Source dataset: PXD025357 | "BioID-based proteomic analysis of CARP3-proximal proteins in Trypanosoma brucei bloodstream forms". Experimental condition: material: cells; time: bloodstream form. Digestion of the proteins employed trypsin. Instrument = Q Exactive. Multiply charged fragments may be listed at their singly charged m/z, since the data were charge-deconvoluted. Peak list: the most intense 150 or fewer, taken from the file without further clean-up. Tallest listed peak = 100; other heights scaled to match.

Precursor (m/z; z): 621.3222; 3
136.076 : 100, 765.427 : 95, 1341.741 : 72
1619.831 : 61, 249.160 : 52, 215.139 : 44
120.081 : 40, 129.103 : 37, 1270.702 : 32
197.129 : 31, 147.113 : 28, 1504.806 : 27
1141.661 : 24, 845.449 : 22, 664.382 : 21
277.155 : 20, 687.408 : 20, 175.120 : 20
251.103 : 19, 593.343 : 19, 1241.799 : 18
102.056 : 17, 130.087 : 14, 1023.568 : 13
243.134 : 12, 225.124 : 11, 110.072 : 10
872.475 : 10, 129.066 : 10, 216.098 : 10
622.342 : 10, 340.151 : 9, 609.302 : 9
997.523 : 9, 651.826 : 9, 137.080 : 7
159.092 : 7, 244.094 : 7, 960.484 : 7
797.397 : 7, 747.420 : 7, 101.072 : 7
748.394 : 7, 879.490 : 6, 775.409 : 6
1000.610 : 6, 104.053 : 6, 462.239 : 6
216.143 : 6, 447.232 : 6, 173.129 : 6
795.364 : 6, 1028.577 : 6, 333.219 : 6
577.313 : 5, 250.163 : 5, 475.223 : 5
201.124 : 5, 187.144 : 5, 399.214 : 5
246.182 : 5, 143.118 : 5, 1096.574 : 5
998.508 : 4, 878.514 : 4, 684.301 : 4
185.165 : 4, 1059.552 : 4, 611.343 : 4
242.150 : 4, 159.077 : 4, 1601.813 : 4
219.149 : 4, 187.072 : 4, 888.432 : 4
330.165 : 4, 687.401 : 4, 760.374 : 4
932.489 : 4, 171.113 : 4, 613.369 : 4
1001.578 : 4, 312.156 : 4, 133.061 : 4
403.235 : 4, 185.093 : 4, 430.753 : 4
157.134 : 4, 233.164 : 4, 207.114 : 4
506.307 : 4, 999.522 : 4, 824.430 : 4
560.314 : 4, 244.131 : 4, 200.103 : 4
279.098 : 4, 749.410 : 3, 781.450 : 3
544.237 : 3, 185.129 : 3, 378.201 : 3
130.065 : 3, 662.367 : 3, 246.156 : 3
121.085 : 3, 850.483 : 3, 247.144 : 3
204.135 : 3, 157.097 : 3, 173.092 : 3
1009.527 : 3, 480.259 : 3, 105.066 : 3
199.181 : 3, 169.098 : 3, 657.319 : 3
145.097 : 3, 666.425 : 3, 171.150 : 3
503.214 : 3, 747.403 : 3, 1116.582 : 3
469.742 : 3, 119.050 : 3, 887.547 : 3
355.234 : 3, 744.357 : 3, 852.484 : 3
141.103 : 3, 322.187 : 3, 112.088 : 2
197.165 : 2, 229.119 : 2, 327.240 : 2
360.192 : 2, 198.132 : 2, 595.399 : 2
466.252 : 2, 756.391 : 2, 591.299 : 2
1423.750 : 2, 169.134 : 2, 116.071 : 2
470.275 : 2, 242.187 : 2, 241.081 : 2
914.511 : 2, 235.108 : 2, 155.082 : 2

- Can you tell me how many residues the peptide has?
  Residue count: 16.

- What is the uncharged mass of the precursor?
  The m/z less the proton mass (1.00728), all multiplied by 3, is 1860.945 Da.

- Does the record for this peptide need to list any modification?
  No modifications to list.

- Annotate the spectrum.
  y1 147.113 | y2 246.182 | y5 591.299 | y8 872.475 | y9 1028.577 | y10 1141.661 | y11 1270.702 | y12 1341.741 | y13 1504.806 | y14 1619.831 | b2 243.134 | y1-H2O 129.103 | y1-NH3 130.087 | y12-H2O++ 662.367 | y14-H2O 1601.813 | b2-H2O 225.124 | b3-H2O 340.151 | b4-H2O 503.214 | a1 102.056 | a2 215.139 | a3 330.165 | int. AELR 470.275 | Imm-R-NH3 112.088 | Imm-Y 136.076 | Imm-Y iso1 137.080 | a2 iso1 216.143

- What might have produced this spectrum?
  EIDYAELRPAIEESVK 0.99